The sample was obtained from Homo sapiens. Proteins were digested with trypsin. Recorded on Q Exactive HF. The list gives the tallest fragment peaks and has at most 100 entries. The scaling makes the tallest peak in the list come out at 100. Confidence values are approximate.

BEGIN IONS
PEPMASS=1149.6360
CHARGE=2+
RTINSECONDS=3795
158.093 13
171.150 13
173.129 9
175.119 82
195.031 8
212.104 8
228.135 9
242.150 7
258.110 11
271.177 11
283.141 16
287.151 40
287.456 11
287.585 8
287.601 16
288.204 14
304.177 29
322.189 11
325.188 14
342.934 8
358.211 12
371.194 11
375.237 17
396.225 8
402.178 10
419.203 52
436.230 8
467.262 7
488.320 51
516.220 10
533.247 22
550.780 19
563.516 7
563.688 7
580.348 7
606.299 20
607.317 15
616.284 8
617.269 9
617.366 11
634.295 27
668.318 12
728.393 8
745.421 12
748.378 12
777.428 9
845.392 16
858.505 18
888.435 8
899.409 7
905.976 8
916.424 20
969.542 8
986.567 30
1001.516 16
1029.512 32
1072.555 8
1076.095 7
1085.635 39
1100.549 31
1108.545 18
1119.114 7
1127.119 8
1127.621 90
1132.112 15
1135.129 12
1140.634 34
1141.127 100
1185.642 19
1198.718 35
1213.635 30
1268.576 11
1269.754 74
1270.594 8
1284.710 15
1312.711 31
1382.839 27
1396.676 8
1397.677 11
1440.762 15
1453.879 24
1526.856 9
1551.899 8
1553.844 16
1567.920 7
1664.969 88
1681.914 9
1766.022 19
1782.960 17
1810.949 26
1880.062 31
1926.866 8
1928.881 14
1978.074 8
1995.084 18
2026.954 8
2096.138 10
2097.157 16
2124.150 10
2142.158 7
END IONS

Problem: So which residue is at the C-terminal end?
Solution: That is arginine (R).

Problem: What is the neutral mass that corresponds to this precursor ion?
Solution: The calculation (m/z − 1.00728) × 2 returns 2297.257 Da.

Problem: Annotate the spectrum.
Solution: 158.093 y1-NH3 | 175.119 y1 | 212.104 int. PN | 228.135 int. VQ | 242.150 int. QL | 258.110 int. QE | 271.177 y2-NH3 | 283.141 int. PNA | 287.151 b2-NH3 | 288.204 y2 | 304.177 b2 | 358.211 y3-NH3 | 371.194 int. LQE | 375.237 y3 | 396.225 int. PNAI | 402.178 b3-NH3 | 419.203 b3 | 467.262 int. PNAIA | 488.320 y4 | 516.220 b4-NH3 | 533.247 b4 | 550.780 b10^2+ | 580.348 int. PNAIAI | 606.299 a5 | 607.317 b11^2+ | 616.284 b5-H2O | 617.269 b5-NH3 | 617.366 y5 | 634.295 b5 | 728.393 y6-NH3 | 745.421 y6 | 777.428 b14^2+ | 845.392 b7 | 858.505 y7 | 888.435 a8 | 899.409 b8-NH3 | 905.976 b16^2+ | 916.424 b8 | 969.542 y8-NH3 | 986.567 y8 | 1001.516 a9 | 1029.512 b9 | 1072.555 a10 | 1076.095 y19^2+ | 1085.635 y9 | 1100.549 b10 | 1140.634 precursor-H2O^2+ | 1141.127 precursor-NH3^2+ | 1185.642 a11 | 1198.718 y10 | 1213.635 b11 | 1269.754 y11 | 1284.710 a12 | 1312.711 b12 | 1382.839 y12 | 1440.762 b13 | 1453.879 y13 | 1553.844 b14 | 1567.920 y14 | 1664.969 y15 | 1681.914 b15 | 1766.022 y16 | 1782.960 a16 | 1810.949 b16 | 1880.062 y17 | 1978.074 y18-NH3 | 1995.084 y18 | 2124.150 b19

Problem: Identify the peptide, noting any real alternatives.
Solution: FRDNTPNAIAIVQLQELSLR
Chance of being right: 99%
Other contenders: nothing close

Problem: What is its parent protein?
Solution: Macrophage colony-stimulating factor 1 (CSF1, P09603), residues 99 to 118.

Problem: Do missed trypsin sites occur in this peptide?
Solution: The missed-cleavage count is 1, with no cut after R2.

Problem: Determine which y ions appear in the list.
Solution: y1, y2, y3, y4, y5, y6, y7, y8, y9, y10, y11, y12, y13, y14, y15, y16, y17, y18 and y19.

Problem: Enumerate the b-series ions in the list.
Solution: b2, b3, b4, b5, b7, b8, b9, b10, b11, b12, b13, b14, b15, b16 and b19.